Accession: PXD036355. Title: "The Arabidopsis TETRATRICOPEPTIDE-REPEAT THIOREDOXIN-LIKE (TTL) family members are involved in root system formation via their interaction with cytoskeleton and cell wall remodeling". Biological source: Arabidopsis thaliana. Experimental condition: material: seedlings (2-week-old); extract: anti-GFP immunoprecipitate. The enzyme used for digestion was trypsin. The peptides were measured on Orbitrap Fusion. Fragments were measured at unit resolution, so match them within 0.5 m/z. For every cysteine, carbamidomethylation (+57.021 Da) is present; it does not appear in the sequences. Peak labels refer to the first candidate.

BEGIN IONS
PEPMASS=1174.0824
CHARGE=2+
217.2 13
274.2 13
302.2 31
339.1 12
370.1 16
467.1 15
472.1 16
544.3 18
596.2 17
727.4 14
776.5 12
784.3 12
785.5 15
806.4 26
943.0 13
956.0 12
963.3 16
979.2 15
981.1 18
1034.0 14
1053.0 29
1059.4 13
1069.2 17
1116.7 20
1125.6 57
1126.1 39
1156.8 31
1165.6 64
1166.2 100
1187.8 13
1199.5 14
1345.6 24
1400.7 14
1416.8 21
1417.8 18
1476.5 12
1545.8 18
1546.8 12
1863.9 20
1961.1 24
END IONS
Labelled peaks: 727.4 [y6], 1116.7 [y9 +FEL], 1187.8 [y10 +A], 1345.6 [y12 +GT], 1416.8 [y13 +A], 1545.8 [y14 +E], 1059.4 [b11], 370.1 [b4-H2O], 784.3 [b8-H2O], 785.5 [b8-NH3], 1417.8 [y13 isotope], 1546.8 [y14 isotope]
Best candidate: QTSAPFGLEAGTAFELKEEGHK
Confidence: 90%
Mods: none; Elemental formula: C104H159N27O35; Calculated monoisotopic mass: 2346.1492 Da; Mass error: +0.5 ppm; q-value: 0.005; Protein: Jacalin-related lectin 33 (JAL33, O04311); Position in protein: 255-276; Taxon: Arabidopsis thaliana; Precursor neutral mass: 2346.150 Da; Order taken from the database: Q1-L8, F14-L16, K17-K22